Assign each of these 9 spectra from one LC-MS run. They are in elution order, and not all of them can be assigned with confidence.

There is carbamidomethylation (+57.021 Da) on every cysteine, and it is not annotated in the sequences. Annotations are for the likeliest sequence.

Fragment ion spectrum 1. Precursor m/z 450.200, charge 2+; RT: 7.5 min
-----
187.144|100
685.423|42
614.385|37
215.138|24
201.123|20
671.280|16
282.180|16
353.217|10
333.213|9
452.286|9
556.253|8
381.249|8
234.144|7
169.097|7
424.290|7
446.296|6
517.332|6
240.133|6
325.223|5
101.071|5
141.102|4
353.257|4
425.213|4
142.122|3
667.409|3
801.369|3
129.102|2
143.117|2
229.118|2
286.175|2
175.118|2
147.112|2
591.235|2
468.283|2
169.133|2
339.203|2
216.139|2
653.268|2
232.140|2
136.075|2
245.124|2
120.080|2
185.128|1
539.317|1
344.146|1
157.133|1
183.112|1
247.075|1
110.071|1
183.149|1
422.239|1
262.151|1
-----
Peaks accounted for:
imm Y: 136.075
y1: 175.118
a2: 201.123
b2: 229.118
y2-NH3: 245.124
y2: 262.151
b3: 344.146
y3: 425.213
y4: 556.253
y5-H2O: 653.268
y5: 671.280
Top candidate: DLDMYSR
Probability correct: 90%

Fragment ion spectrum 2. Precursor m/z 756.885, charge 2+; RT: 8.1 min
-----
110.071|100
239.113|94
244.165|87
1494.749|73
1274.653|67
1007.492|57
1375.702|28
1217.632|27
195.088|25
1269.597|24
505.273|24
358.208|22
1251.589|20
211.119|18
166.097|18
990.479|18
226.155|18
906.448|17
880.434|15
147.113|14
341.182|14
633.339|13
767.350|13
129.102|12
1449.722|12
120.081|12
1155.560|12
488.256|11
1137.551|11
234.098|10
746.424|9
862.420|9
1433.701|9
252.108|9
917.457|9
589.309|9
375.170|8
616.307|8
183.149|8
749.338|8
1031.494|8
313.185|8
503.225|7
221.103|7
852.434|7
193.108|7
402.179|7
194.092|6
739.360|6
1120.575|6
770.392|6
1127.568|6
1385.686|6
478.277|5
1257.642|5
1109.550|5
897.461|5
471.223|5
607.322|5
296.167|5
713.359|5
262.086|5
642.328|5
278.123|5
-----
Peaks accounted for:
imm H: 110.071
imm F: 120.081
y1-H2O: 129.102
y1: 147.113
a2: 211.119
b2-H2O: 221.103
y2-H2O: 226.155
b2: 239.113
y2: 244.165
int(TC): 262.086
b3-H2O: 278.123
y3-NH3: 341.182
y3: 358.208
b7-H2O++: 375.170
int(CLQ): 402.179
b5-H2O: 488.256
int(TCLQ): 503.225
y4: 505.273
b6-H2O: 589.309
b6: 607.322
y5-NH3: 616.307
y5: 633.339
int(PITCLQ): 713.359
y6: 746.424
b7-H2O: 749.338
b7: 767.350
a8: 852.434
b8-H2O: 862.420
b8: 880.434
y7: 906.448
b9-H2O: 990.479
y8: 1007.492
y9: 1120.575
a10: 1127.568
b10-H2O: 1137.551
b10: 1155.560
y10: 1217.632
b11-H2O: 1251.589
b11: 1269.597
y11: 1274.653
y12: 1375.702
Top candidate: HTGPITCLQFNPK
Probability correct: 99%

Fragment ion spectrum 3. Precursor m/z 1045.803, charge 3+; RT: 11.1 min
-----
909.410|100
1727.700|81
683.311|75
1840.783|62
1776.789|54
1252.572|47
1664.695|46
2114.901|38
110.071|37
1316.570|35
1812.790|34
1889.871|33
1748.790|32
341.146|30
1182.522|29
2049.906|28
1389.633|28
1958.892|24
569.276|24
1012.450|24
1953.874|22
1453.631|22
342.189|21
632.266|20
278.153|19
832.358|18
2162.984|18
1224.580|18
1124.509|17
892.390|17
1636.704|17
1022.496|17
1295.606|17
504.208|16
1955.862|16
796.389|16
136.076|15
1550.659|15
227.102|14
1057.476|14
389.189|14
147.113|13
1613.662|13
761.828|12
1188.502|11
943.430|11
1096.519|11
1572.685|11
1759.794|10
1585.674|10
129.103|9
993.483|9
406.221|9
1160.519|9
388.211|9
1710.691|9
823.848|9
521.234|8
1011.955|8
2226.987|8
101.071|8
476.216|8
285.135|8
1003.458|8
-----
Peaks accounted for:
imm Q: 101.071
imm H: 110.071
y1-H2O: 129.103
imm Y: 136.076
y1: 147.113
int(PE): 227.102
y2: 278.153
int(PEN): 341.146
b3: 342.189
y3-NH3: 389.189
int(PENY): 504.208
y4: 569.276
int(PENYQ): 632.266
b6: 683.311
b7: 796.389
y7-NH3: 892.390
y7: 909.410
b8: 943.430
y8: 1022.496
b9: 1057.476
b10-CH4SO: 1124.509
a10: 1160.519
y9: 1182.522
b10: 1188.502
b11-CH4SO: 1252.572
y10: 1295.606
b11: 1316.570
b12-CH4SO: 1389.633
b12: 1453.631
a13: 1585.674
b13: 1613.662
b14-NH3: 1710.691
b14: 1727.700
b15-CH4SO: 1776.789
a15: 1812.790
b15: 1840.783
b16-CH4SO: 1889.871
b16: 1953.874
b17-CH4SO: 2049.906
b18-CH4SO: 2162.984
b18: 2226.987
Top candidate: NARPEDLM(+15.99)NMQHCNLLCLPENYQMK
Probability correct: 95%

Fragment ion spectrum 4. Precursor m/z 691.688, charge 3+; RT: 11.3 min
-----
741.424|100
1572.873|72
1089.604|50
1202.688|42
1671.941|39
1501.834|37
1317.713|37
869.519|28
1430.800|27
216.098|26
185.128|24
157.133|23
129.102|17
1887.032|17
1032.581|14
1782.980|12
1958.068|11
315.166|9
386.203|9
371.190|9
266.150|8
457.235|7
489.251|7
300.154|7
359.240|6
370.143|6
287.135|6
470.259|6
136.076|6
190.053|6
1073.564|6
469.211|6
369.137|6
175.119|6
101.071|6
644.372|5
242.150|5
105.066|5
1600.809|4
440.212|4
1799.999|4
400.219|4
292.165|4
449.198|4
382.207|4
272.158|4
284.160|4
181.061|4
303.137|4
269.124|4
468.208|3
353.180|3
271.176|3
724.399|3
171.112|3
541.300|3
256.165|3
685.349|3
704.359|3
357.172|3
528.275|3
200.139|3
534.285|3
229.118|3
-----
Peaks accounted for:
y1-H2O: 129.102
imm Y: 136.076
b1: 190.053
b2: 303.137
y10-H2O++: 528.275
y10: 1073.564
y14: 1600.809
Top candidate: (+42.01)-M(+15.99)LAVHFDKPGGPENLYVK
Probability correct: 60%

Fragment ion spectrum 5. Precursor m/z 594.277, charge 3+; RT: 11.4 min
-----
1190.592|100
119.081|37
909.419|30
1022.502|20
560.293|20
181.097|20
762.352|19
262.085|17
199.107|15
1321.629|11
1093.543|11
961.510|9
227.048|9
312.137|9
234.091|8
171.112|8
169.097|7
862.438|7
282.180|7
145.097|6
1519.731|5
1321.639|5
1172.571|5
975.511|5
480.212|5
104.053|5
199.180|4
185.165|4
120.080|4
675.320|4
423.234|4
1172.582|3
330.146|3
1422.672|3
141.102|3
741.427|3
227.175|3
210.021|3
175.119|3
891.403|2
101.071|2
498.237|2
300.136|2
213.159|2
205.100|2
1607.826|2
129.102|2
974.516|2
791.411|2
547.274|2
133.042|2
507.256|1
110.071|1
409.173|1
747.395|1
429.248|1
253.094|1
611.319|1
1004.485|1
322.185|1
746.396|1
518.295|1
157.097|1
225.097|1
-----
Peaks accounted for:
imm M: 104.053
imm H: 110.071
imm F: 120.080
imm C(cam): 133.042
int(PA-CO): 141.102
int(PA): 169.097
int(PT-CO): 171.112
y1: 175.119
int(PT-H2O): 181.097
int(PT): 199.107
int(DH-CO): 225.097
a2: 234.091
int(DH): 253.094
b2: 262.085
int(PAL): 282.180
int(MPA): 300.136
int(PTM-H2O): 312.137
y2: 322.185
int(PTM): 330.146
y3: 423.234
int(PALF): 429.248
int(PTMPA): 498.237
y9++: 547.274
y4: 560.293
int(PTMPAL): 611.319
y5: 675.320
y6: 762.352
y7-H2O: 891.403
y7: 909.419
y8-H2O: 1004.485
y8: 1022.502
y9: 1093.543
y10-H2O: 1172.582
y10: 1190.592
y11: 1321.639
y12: 1422.672
y13: 1519.731
Top candidate: TCPTMPALFSDHTFR
Probability correct: 99%

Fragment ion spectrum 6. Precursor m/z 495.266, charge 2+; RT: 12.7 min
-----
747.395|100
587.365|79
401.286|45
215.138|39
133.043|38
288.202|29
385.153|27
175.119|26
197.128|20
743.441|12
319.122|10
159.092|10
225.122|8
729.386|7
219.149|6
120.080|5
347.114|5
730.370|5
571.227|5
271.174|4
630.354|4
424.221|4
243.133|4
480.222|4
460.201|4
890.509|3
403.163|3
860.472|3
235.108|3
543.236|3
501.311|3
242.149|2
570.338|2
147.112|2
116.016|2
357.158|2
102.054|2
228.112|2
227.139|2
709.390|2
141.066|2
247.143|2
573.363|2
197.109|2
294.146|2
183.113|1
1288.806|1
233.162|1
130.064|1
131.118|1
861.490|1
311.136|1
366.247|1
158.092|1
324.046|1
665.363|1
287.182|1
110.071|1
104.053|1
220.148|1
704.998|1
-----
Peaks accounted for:
a1: 102.054
imm C(cam): 133.043
y1-NH3: 158.092
imm W: 159.092
y1: 175.119
a2: 215.138
b2-H2O: 225.122
b2: 243.133
y2-NH3: 271.174
y2: 288.202
int(CW-CO): 319.122
int(CW): 347.114
b3-H2O: 385.153
y3: 401.286
b3: 403.163
int(LCW): 460.201
y4-NH3: 570.338
b4-H2O: 571.227
y4: 587.365
y5-NH3: 730.370
y5: 747.395
y6: 860.472
Top candidate: ELCWLLR
Probability correct: 99%

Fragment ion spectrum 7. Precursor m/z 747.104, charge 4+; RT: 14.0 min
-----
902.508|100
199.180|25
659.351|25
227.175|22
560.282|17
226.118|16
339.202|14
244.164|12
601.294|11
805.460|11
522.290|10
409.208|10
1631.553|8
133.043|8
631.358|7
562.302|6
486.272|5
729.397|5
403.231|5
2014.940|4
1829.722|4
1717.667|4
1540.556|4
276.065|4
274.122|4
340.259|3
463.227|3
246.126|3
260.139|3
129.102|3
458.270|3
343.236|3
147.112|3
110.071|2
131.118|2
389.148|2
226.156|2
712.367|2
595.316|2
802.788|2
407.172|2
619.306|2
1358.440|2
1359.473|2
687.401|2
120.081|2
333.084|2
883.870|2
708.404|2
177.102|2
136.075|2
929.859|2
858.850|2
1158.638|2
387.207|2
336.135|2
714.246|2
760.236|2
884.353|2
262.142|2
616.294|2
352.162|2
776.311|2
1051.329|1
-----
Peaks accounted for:
imm H: 110.071
imm F: 120.081
y1-H2O: 129.102
imm C(cam): 133.043
imm Y: 136.075
y1: 147.112
a2: 199.180
y2-H2O: 226.156
b2: 227.175
y2: 244.164
int(LC-CO): 246.126
int(LC): 274.122
int(CD): 276.065
int(CDG): 333.084
y9+++: 339.202
b3: 340.259
y3: 343.236
int(HDV): 352.162
int(LLC): 387.207
int(LCD): 389.148
y7++: 403.231
int(PLHD): 463.227
int(PPLHD): 560.282
y5: 595.316
int(PPLHDV): 659.351
y6: 708.404
y7: 805.460
y8: 902.508
Top candidate: LLLCDGCDDSYHTFCLIPPLHDVPK
Probability correct: 90%

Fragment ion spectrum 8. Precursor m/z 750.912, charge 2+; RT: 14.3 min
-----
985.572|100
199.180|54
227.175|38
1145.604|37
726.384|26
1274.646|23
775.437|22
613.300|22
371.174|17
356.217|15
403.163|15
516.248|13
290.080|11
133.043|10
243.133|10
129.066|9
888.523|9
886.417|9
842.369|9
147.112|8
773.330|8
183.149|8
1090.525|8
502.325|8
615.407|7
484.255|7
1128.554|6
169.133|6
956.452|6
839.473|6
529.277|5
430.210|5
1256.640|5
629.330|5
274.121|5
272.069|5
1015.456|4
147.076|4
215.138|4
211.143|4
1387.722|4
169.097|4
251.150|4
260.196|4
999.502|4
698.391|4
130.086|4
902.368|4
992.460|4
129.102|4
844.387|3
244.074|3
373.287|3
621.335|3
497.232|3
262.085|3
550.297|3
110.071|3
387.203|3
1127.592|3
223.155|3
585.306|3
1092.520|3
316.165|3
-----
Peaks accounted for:
y1-H2O: 129.102
y1-NH3: 130.086
imm C(cam): 133.043
y1: 147.112
int(PI-CO): 183.149
a2: 199.180
int(PI): 211.143
int(LE-CO): 215.138
b2: 227.175
int(LE): 243.133
y2: 260.196
int(EC-CO): 262.085
int(EC-H2O): 272.069
int(IC): 274.121
int(EC): 290.080
b3: 356.217
int(CPI): 371.174
int(ICL): 387.203
int(LEC): 403.163
int(PICL): 484.255
y4: 502.325
b4: 516.248
a5: 585.306
b5: 613.300
y5: 615.407
a6: 698.391
b6: 726.384
y6: 775.437
b7: 886.417
y7: 888.523
y8: 985.572
b8: 999.502
y9-H2O: 1127.592
y9: 1145.604
y10-H2O: 1256.640
y10: 1274.646
y11: 1387.722
Top candidate: ILECPICLELIK
Probability correct: 99%

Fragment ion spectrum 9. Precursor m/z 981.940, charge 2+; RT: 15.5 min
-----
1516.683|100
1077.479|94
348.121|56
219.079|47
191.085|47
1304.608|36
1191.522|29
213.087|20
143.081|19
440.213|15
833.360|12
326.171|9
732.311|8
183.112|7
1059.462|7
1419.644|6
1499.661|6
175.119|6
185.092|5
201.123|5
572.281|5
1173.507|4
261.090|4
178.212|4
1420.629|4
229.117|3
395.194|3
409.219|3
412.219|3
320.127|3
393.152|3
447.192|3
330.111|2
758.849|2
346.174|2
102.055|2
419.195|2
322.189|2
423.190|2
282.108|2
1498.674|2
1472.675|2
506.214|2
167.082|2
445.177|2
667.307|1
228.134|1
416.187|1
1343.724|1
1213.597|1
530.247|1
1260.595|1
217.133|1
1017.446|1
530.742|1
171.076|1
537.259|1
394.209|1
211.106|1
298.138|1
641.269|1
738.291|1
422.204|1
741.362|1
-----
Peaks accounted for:
imm E: 102.055
y1: 175.119
int(PD-CO): 185.092
a2: 191.085
int(EV-CO): 201.123
int(EV-H2O): 211.106
int(PD): 213.087
b2: 219.079
int(LN): 228.134
int(EV): 229.117
int(ME): 261.090
a3: 320.127
y2: 322.189
int(EVP): 326.171
b3-H2O: 330.111
int(PFT): 346.174
b3: 348.121
y3: 409.219
a4: 419.195
int(PDLN): 440.213
b4: 447.192
y4: 572.281
y5: 732.311
y12++: 758.849
y6: 833.360
y8-H2O: 1059.462
y8: 1077.479
y9-H2O: 1173.507
y9: 1191.522
y10: 1304.608
y11: 1419.644
y12-H2O: 1498.674
y12-NH3: 1499.661
y12: 1516.683
Top candidate: SMEVPDLNPFTCYSFR
Probability correct: 99%

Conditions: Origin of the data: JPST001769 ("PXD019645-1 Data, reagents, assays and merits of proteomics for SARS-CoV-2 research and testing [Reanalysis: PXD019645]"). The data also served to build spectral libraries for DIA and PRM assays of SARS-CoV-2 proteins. Protease: trypsin. These spectra were measured on Orbitrap Fusion Lumos.